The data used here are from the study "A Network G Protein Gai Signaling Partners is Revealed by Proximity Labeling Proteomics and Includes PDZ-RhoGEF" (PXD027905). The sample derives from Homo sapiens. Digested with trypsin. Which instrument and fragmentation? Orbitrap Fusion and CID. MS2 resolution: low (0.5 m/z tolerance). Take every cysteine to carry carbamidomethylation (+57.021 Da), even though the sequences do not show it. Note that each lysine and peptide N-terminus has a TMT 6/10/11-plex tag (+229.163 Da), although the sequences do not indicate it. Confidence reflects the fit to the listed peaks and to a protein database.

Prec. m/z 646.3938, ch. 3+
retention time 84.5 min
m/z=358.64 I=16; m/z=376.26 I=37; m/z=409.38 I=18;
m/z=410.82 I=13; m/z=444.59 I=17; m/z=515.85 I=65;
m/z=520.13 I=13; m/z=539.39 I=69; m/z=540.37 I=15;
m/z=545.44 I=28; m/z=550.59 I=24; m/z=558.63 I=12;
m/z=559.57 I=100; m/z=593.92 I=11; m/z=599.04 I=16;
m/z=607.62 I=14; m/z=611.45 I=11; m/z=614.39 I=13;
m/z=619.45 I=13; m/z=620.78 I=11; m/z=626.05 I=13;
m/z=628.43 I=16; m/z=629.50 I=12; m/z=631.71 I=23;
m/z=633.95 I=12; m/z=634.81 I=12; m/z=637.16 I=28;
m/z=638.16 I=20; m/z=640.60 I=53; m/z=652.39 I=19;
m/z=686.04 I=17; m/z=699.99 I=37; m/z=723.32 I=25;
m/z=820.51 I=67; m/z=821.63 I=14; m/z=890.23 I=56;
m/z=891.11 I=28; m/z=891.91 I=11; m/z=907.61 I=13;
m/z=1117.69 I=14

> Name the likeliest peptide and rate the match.
KETVNSPAIYK (secure, 99%)

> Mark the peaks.
b2^2 at 358.64; y1 at 376.26; b3^2 at 409.38; y5^2 at 410.82; b5^2 at 515.85; y2 at 539.39; y2 iso1 at 540.37; b6^2 at 559.57; b7-H2O^2 at 599.04; y9^2 at 611.45; p-H2O^3 at 640.60; y3 at 652.39; b9^2 at 699.99; y4 at 723.32; y5 at 820.51; y5 iso1 at 821.63; y6 at 907.61; b6 at 1117.69